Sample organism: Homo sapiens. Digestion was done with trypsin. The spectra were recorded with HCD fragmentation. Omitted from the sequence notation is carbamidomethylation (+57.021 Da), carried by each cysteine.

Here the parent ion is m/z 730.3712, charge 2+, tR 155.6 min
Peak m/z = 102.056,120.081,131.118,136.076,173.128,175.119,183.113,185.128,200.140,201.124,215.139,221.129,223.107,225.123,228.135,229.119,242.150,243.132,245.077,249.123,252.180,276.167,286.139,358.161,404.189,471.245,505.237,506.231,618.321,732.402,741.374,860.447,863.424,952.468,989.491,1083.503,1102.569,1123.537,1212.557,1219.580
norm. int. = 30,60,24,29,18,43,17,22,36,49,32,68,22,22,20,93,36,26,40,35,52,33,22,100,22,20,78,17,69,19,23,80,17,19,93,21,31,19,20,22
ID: LDELEELLTNN(deam)R
Estimated confidence: probable
Alternatives: LDELEELLTN(deam)NR - unlikely
The fragments leave the site open.
Modified residues: deamidation on N11
Chemical formula: C61H102N16O25
Theoretical neutral mass: 1458.7202 Da
Matched intensity: 52%
Cleavages seen: 8 of 11
From protein: NADH dehydrogenase [ubiquinone] iron-sulfur protein 2, mitochondrial (NDUFS2, O75306)
Species: Homo sapiens
Measured neutral mass: 1458.728 Da
Order taken from the database: L1-D2, E6-L7, N10-N11
Fragment ions for the first candidate: 102.056 = immonium E | 175.119 = y1 | 201.124 = a2 | 215.139 = internal LT | 229.119 = b2 | 245.077 = internal DE | 358.161 = b3 | 404.189 = y3 | 471.245 = b4 | 505.237 = y4 | 618.321 = y5 | 860.447 = y7 | 989.491 = y8 | 1102.569 = y9